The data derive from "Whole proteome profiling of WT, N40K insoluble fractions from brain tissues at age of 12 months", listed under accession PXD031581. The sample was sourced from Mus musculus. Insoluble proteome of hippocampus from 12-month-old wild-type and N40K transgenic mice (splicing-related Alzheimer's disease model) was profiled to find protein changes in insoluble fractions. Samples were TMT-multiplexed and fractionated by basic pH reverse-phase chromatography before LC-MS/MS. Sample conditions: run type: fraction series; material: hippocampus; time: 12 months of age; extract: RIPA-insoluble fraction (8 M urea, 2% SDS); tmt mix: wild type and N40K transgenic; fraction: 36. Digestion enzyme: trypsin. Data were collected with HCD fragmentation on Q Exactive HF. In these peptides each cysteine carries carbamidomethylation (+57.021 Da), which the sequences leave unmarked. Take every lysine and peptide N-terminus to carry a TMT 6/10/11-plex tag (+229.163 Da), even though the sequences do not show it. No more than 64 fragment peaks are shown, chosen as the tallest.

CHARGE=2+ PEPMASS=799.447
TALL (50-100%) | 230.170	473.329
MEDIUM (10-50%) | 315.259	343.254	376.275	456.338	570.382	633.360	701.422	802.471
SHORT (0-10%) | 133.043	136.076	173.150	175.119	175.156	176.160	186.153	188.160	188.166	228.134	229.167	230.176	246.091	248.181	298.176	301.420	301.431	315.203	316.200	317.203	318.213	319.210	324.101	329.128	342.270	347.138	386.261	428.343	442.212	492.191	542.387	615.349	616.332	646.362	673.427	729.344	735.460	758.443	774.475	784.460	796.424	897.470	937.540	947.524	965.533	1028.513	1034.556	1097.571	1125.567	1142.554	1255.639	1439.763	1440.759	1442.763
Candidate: LINMTYCPK
Match probability: 0.99
Modifications: only the fixed ones
Explained intensity: 83%
Bond coverage: 8 of 8
Species: Mus musculus
Measured neutral mass: 1596.879 Da
Order not fixed by the main ion series: none
Marked peaks:
* 230.170 = tag ion
* 473.329 = y2
* 343.254 = b1
* 315.259 = a1
* 570.382 = b3
* 456.338 = b2
* 376.275 = y1
* 633.360 = y3
* 701.422 = b4
* 802.471 = b5
* 897.470 = y5
* 796.424 = y4
* 428.343 = a2
* 673.427 = a4
* 784.460 = b5-H2O
* 329.128 = NMT-H2O internal
* 136.076 = Y immonium
* 965.533 = b6
* 228.134 = IN internal
* 542.387 = a3
* 1142.554 = y7
* 774.475 = a5
* 246.091 = NM internal
* 1097.571 = a7
* 947.524 = b6-H2O
* 1028.513 = y6
* 133.043 = C(cam) immonium
* 937.540 = a6
* 1125.567 = b7
* 1255.639 = y8
* 615.349 = y3-H2O
* 347.138 = NMT internal
* 324.101 = YC internal
* 616.332 = y3-NH3